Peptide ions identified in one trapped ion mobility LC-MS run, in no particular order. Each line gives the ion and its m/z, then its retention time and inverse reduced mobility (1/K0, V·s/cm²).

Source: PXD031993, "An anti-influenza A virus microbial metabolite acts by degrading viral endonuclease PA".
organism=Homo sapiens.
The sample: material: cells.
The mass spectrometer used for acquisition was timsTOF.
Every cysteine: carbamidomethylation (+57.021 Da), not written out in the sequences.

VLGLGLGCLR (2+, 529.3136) RT 59.1 min; 1/K0 = 0.891
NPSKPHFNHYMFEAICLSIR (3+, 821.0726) RT 55.0 min; 1/K0 = 0.974
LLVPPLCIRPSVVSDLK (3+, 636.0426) RT 71.8 min; 1/K0 = 0.860
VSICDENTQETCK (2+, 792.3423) RT 13.7 min; 1/K0 = 1.021
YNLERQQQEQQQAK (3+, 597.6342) RT 20.0 min; 1/K0 = 0.845
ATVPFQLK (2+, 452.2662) RT 41.4 min; 1/K0 = 0.799
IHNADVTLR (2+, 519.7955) RT 12.3 min; 1/K0 = 0.877
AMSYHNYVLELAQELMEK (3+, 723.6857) RT 84.9 min; 1/K0 = 0.902
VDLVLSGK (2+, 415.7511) RT 31.9 min; 1/K0 = 0.787
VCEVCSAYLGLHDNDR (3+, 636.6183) RT 34.9 min; 1/K0 = 0.940
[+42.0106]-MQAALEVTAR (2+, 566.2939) RT 59.6 min; 1/K0 = 0.927
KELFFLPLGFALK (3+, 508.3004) RT 83.9 min; 1/K0 = 0.834
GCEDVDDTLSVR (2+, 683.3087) RT 27.8 min; 1/K0 = 0.955
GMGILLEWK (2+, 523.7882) RT 69.3 min; 1/K0 = 0.850
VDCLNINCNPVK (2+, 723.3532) RT 34.3 min; 1/K0 = 0.999
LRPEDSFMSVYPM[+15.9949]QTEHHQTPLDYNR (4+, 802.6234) RT 44.2 min; 1/K0 = 1.004
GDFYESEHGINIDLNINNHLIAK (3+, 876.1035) RT 59.8 min; 1/K0 = 1.102
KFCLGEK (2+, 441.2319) RT 13.1 min; 1/K0 = 0.797
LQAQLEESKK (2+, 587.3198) RT 8.9 min; 1/K0 = 0.921
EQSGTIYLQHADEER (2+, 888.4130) RT 21.5 min; 1/K0 = 1.099
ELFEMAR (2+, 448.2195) RT 38.5 min; 1/K0 = 0.820
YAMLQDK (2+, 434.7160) RT 18.6 min; 1/K0 = 0.806
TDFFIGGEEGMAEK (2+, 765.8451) RT 50.9 min; 1/K0 = 1.037
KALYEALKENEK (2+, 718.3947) RT 17.1 min; 1/K0 = 1.031
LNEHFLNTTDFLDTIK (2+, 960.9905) RT 68.8 min; 1/K0 = 1.223
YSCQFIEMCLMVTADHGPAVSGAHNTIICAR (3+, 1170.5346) RT 67.8 min; 1/K0 = 1.217
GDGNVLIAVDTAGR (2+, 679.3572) RT 43.3 min; 1/K0 = 0.964
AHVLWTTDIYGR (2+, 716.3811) RT 45.6 min; 1/K0 = 1.026
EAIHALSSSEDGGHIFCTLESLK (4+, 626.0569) RT 58.8 min; 1/K0 = 0.890
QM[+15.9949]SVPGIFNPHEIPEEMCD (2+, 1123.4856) RT 63.4 min; 1/K0 = 1.233
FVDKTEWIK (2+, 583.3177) RT 29.5 min; 1/K0 = 0.933
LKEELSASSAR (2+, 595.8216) RT 10.1 min; 1/K0 = 0.925
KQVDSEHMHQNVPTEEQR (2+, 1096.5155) RT 7.6 min; 1/K0 = 1.184
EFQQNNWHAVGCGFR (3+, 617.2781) RT 35.9 min; 1/K0 = 0.859